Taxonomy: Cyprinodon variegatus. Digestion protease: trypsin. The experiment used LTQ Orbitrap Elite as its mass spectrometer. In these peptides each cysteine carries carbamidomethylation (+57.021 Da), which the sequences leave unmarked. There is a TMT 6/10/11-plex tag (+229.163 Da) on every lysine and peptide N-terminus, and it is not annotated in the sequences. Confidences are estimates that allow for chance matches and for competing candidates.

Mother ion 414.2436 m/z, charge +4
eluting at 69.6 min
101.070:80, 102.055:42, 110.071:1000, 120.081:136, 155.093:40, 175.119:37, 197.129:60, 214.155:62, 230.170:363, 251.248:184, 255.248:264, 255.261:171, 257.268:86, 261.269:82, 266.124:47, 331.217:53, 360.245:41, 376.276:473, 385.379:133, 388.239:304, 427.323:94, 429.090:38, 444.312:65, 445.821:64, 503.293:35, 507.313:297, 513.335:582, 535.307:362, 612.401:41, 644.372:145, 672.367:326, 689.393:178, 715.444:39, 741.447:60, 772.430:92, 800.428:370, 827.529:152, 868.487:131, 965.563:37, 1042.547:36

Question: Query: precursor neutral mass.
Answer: The calculation (m/z − 1.00728) × 4 returns 1652.945 Da.

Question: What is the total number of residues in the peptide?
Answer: The peptide has 10 residues.

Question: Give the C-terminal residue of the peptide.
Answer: Lysine, symbol K.

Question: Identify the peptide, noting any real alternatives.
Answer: TGFHQLEVHK
P(correct): 0.99

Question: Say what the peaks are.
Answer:
| m/z | ion |
|---|---|
| 101.070 | imm(Q) |
| 102.055 | imm(E) |
| 110.071 | imm(H) |
| 120.081 | imm(F) |
| 230.170 | intact tag |
| 266.124 | internal HQ |
| 331.217 | b1 |
| 360.245 | a2 |
| 376.276 | y1 |
| 388.239 | b2 |
| 507.313 | a3 |
| 513.335 | y2 |
| 535.307 | b3 |
| 612.401 | y3 |
| 644.372 | a4 |
| 672.367 | b4 |
| 741.447 | y4 |
| 772.430 | a5 |
| 800.428 | b5 |
| 965.563 | y6-NH3 |
| 1042.547 | b7 |